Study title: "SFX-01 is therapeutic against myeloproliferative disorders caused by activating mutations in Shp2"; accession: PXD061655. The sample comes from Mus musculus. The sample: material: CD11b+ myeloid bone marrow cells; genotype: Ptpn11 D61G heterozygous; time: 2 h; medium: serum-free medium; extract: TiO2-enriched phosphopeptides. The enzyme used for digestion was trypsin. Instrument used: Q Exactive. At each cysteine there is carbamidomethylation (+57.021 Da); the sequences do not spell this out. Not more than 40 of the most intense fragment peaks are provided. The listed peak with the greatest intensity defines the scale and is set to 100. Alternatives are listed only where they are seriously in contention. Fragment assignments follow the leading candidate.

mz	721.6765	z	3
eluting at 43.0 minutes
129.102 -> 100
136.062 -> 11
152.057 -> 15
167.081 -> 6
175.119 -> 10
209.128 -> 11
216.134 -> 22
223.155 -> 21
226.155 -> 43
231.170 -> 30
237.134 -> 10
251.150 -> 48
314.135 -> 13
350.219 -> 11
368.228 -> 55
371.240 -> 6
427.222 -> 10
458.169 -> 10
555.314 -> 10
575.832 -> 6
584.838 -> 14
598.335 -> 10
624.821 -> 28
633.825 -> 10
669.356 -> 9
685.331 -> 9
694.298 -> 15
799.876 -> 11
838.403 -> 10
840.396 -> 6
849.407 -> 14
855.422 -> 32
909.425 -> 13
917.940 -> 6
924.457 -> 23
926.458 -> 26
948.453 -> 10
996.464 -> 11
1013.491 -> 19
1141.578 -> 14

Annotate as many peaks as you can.
231.170 (y(2)) | 368.228 (y(3)) | 598.335 (y(5)) | 226.155 (b(2)) | 555.314 (b(5)) | 669.356 (b(6)) | 855.422 (b(8)) | 926.458 (b(9)) | 1013.491 (b(10)) | 1141.578 (b(11)) | 350.219 (y(3)-H2O) | 924.457 (y(8)-H3PO4) | 209.128 (b(2)-NH3) | 909.425 (b(9)-NH3) | 996.464 (b(10)-NH3) | 799.876 (b(15)-H3PO4++) | 849.407 (b(16)-H3PO4++) | 917.940 (b(17)-H3PO4++) | 216.134 (internal SK) | 223.155 (internal HL-CO) | 237.134 (internal VH) | 251.150 (internal HL) | 314.135 (internal PSE) | 427.222 (internal PSEL)

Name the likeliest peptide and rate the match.
KPSELNGEASKS(ph)QEMVHLV, probability 99%

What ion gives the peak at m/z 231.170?
What appears at m/z 231.170 is y(2), namely the last 2 residues (LV), charge 1+.

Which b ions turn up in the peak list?
b2, b5, b6, b8, b9, b10 and b11.

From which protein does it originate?
CD44 antigen (Cd44, P15379), residues 731 to 749.